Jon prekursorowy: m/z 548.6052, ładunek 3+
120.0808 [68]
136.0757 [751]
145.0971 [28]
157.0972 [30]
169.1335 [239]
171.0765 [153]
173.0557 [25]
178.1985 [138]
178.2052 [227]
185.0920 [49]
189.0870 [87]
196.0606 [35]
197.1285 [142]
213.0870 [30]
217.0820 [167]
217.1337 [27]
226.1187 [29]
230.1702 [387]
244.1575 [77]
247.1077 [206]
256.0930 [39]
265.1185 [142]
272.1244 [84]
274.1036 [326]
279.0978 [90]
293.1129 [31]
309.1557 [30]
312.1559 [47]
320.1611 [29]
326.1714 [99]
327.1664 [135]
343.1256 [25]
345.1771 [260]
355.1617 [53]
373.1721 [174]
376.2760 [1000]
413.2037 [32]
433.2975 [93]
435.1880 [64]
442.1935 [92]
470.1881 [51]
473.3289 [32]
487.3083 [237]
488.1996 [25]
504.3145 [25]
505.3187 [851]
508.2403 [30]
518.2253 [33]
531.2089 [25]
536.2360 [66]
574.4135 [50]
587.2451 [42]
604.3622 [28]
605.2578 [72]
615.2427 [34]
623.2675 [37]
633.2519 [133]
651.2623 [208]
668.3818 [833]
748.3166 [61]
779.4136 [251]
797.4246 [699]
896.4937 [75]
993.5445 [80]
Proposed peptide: TDGVYDPVEYEK[TMT6plex]
Confidence: 0.99
Mods: a TMT 6/10/11-plex tag on K12; Elemental formula: C71[13C]4H111N14[15N]O26; Calculated mass: 1642.7929 Da; Mass error: +0.5 ppm; Bond coverage: 10 of 11; Measured neutral mass: 1642.794 Da; Order taken from the database: T1-D2
Explained peaks: y(1) at 376.2760, y(2) at 505.3187, y(3) at 668.3818, y(4) at 797.4246, y(5) at 896.4937, y(6) at 993.5445, b(2) at 217.0820, b(3) at 274.1036, b(4) at 373.1721, b(5) at 536.2360, b(6) at 651.2623, b(7) at 748.3166, y(2)-H2O at 487.3083, y(2)-H2O(2+) at 244.1575, y(4)-H2O at 779.4136, b(3)-H2O at 256.0930, b(4)-H2O at 355.1617, b(5)-H2O at 518.2253, b(6)-H2O at 633.2519, a(2) at 189.0870, a(4) at 345.1771, a(5) at 508.2403, a(6) at 623.2675, GV internal at 157.0972, PV-CO internal at 169.1335, DG internal at 173.0557, DP-CO internal at 185.0920, PV internal at 197.1285, DP internal at 213.0870, EY-CO internal at 265.1185, DGV internal at 272.1244, YD internal at 279.0978, EY internal at 293.1129, DPV internal at 312.1559, GVY internal at 320.1611, PVE internal at 326.1714, DGVY internal at 435.1880, imm. Y at 136.0757, cleaved tag at 230.1702

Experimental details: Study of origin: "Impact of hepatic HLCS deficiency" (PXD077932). The sample was prepared from Mus musculus. Recorded for this sample: run type: fraction series; material: liver; genotype: Hlcs floxed; time: 24 h fasted; tmt mix: eGFP-injected control and iCre-injected Hlcs liver knockout; fraction: 13. The protein sample was treated with trypsin for digestion. The fragmentation method was HCD, and the measurements were made on Orbitrap Fusion Lumos.